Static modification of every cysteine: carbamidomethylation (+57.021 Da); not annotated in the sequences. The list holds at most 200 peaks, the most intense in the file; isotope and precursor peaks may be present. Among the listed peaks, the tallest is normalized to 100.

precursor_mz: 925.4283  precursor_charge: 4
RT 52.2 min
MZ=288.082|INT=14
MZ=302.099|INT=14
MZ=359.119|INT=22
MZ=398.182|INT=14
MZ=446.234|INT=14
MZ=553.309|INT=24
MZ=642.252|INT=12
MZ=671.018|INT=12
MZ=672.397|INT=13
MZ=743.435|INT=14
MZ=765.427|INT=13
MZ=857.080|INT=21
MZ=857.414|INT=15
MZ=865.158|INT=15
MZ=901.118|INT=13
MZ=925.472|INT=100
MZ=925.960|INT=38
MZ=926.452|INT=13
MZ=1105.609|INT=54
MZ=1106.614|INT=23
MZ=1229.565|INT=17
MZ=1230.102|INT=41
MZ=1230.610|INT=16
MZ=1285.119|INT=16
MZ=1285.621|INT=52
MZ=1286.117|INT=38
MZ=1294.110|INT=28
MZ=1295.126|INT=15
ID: EDPNWGDDAIQANFDTFHYTNAAPQHALLNQGK, probability 60% or something unlisted, probability 40%
Labelled peaks:
288.082  internal-GDD
302.099  internal-DDA
359.119  internal-GDDA
398.182  internal-PNW
446.234  y4
553.309  y10²⁺
642.252  b5
671.018  y18³⁺
672.397  y6
743.435  y7
1105.609  y10
1106.614  y10+i
1285.119  y23-NH3²⁺

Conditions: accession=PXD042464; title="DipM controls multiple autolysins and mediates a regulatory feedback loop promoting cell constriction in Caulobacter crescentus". The sample under study is from Caulobacter vibrioides. Sample details: strain: NA1000 derivative; material: cells; extract: anti-FLAG co-immunoprecipitation after formaldehyde crosslinking. Enzyme: trypsin. Spectra were acquired by HCD fragmentation; the instrument was Q Exactive Plus.